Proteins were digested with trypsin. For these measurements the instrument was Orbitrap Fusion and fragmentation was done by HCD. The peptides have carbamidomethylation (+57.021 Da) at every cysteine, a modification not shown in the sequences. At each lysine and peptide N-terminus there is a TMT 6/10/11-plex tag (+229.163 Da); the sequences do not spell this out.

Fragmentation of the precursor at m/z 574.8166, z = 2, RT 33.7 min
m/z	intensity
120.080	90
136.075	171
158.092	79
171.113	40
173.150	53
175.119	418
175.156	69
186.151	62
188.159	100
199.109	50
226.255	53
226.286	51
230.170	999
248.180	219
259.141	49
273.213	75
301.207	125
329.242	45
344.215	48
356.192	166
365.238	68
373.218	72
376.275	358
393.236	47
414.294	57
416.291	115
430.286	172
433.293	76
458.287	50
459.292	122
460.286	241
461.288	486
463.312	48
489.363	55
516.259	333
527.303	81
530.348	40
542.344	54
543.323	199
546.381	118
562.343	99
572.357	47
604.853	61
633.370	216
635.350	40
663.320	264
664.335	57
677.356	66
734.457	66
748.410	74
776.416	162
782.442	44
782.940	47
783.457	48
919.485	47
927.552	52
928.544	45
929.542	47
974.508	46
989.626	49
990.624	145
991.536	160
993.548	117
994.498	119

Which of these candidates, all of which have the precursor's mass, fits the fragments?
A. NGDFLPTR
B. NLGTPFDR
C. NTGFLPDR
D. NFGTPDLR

Selected: A, NGDFLPTR. Matched b and y ions by option: 9 for A, 3 for B, 3 for C and 3 for D.

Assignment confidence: secure, 99%
Fragment annotation: intact tag = 230.170, y1+ = 175.119, b3+ = 516.259, b4+ = 663.320, y5+ = 633.370, y3-NH3+ = 356.192, b5+ = 776.416, Imm-F = 120.080, y1-NH3+ = 158.092, y6+ = 748.410, y3+ = 373.218, y2-NH3+ = 259.141, b1+ = 344.215, b7+ = 974.508